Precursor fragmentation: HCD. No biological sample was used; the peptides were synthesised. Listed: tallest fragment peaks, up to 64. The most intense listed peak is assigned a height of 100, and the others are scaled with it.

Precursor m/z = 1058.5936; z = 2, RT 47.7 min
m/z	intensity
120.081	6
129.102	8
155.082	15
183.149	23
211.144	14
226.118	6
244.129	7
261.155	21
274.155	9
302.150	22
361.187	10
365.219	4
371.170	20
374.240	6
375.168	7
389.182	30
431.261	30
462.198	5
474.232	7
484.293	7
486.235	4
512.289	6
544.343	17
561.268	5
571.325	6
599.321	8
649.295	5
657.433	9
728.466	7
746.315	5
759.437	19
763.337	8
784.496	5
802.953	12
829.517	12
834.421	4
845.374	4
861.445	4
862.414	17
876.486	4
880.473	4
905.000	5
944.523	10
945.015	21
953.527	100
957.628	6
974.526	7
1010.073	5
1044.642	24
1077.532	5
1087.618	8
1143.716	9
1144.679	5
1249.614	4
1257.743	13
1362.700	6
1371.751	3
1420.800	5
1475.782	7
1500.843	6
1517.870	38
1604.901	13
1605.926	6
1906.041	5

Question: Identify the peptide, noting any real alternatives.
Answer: PLPGFSPYNVSKTALLGLNK (very strong, 99%)

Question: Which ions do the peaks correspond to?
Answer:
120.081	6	immonium F
129.102	8	y1-H2O
155.082	15	int(PG)
183.149	23	a2
211.144	14	b2
226.118	6	?
244.129	7	y2-NH3
261.155	21	y2
274.155	9	?
302.150	22	int(PGF)
361.187	10	?
365.219	4	b4
371.170	20	?
374.240	6	y3
375.168	7	int(PYN)
389.182	30	int(PGFS)
431.261	30	y4
462.198	5	int(SPYN)
474.232	7	int(PYNV)
484.293	7	a5
486.235	4	int(PGFSP)
512.289	6	b5
544.343	17	y5
561.268	5	int(PYNVS)
571.325	6	a6
599.321	8	b6
649.295	5	int(PGFSPY)
657.433	9	y6
728.466	7	y7
746.315	5	?
759.437	19	y14++
763.337	8	?
784.496	5	?
802.953	12	y15++
829.517	12	y8
834.421	4	?
845.374	4	?
861.445	4	?
862.414	17	?
876.486	4	y16++
880.473	4	?
905.000	5	y17++
944.523	10	y18-H2O++
945.015	21	y18-NH3++
953.527	100	y18++
957.628	6	?
974.526	7	?
1010.073	5	y19++
1044.642	24	y10
1077.532	5	?
1087.618	8	?
1143.716	9	y11
1144.679	5	?
1249.614	4	?
1257.743	13	y12
1362.700	6	?
1371.751	3	?
1420.800	5	y13
1475.782	7	?
1500.843	6	y14-NH3
1517.870	38	y14
1604.901	13	y15
1605.926	6	?
1906.041	5	y18

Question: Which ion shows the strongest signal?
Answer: mz=953.527; ion=y18++; description=the last 18 residues (PGFSPYNVSKTALLGLNK), charge 2+

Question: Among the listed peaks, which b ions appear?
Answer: b2, b4, b5 and b6.

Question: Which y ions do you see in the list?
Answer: y2, y3, y4, y5, y6, y7, y8, y10, y11, y12, y13, y14, y15, y16, y17, y18 and y19.